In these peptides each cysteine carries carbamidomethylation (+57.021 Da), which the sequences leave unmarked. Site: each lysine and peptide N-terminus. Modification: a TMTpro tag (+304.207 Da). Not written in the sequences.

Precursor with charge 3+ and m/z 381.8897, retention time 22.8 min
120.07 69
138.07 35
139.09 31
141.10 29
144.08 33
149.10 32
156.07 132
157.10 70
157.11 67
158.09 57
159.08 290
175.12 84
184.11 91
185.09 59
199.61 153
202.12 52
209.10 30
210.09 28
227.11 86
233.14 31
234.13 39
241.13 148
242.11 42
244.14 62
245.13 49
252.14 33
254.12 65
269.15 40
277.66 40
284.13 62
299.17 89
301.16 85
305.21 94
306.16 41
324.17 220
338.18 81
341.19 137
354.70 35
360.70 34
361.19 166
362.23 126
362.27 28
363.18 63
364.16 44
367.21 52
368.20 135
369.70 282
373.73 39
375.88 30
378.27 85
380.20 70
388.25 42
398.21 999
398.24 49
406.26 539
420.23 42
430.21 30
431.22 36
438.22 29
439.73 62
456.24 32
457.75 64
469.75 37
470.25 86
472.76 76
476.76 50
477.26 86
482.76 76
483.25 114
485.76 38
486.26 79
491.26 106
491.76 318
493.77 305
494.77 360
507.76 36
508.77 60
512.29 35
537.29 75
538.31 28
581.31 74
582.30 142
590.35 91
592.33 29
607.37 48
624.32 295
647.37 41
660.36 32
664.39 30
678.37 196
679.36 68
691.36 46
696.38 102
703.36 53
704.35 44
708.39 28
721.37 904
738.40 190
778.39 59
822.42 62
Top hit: TPSRPGS(-h2o)R
Confidence: very likely, 90%
Other possibilities: none
Theoretical neutral mass: 1142.6481 Da; Error: -0.7 ppm; Explained intensity: 48%; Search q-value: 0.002; Observed mass: 1142.647 Da
Assignments:
157.10: internal PS-CO
157.11: y1-H2O
158.09: y1-NH3
175.12: y1
185.09: internal PS
199.61: y4^2+
227.11: y2-NH3
244.14: y2
269.15: y5-NH3^2+
277.66: y5^2+
284.13: y3-NH3
301.16: y3
305.21: whole tag
341.19: internal PSR
360.70: y7-H2O^2+
361.19: y7-NH3^2+
369.70: y7^2+
373.73: b4^2+
375.88: precursor-H2O^3+
378.27: a1
380.20: y4-H2O
398.21: y4
406.26: b1
476.76: b7-NH3^2+
537.29: y5-NH3
590.35: b3
624.32: y6-NH3
721.37: y7-NH3
738.40: y7

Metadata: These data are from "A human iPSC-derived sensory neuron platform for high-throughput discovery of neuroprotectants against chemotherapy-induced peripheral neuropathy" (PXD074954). The sample was obtained from Homo sapiens. Experimental condition: run type: fraction series; extract: Fe-NTA phosphopeptide enrichment; fraction: 23. Digestion protease: trypsin. Fragmentation was carried out by HCD, with Orbitrap Ascend as the instrument.